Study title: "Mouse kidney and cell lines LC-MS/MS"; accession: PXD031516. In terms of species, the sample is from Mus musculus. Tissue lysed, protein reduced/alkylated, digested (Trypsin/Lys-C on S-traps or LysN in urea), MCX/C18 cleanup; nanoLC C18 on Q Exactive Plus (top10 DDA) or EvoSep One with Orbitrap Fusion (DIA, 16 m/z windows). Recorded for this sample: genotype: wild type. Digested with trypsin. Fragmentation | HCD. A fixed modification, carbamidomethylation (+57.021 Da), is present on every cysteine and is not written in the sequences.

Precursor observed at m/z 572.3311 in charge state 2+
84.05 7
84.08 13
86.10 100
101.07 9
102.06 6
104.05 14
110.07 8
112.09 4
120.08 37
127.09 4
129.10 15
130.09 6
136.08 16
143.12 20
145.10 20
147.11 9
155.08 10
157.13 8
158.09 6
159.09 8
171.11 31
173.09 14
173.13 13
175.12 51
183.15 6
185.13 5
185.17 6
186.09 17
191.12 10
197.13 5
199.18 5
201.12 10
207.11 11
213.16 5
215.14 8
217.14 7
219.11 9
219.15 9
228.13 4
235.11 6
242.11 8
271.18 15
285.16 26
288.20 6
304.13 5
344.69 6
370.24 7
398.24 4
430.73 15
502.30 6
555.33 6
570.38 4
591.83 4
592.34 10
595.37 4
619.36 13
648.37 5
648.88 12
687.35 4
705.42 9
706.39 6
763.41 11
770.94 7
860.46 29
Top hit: AVLPGSPIFSR
Assignment confidence: confident, 99%
PTMs: none | Molecular formula: C53H86N14O14 | Theoretical neutral mass: 1142.6448 Da | Matched intensity: 49% | Cleavages seen: 6 of 10 | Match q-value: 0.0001 | From protein: RelA-associated inhibitor (Ppp1r13l, Q5I1X5) | Protein's organism: Mus musculus | Neutral mass: 1142.648 Da
Matched peaks:
* 86.10 = imm(L/I)
* 112.09 = imm(R-NH3)
* 120.08 = imm(F)
* 127.09 = PG-CO internal
* 143.12 = a2
* 155.08 = PG internal
* 158.09 = y1-NH3
* 171.11 = b2
* 175.12 = y1
* 185.17 = VL-CO internal
* 207.11 = FS-CO internal
* 213.16 = VL internal
* 235.11 = FS internal
* 242.11 = PGS internal
* 344.69 = y6-H2O 2+
* 430.73 = y8 2+
* 619.36 = y5
* 706.39 = y6
* 763.41 = y7
* 860.46 = y8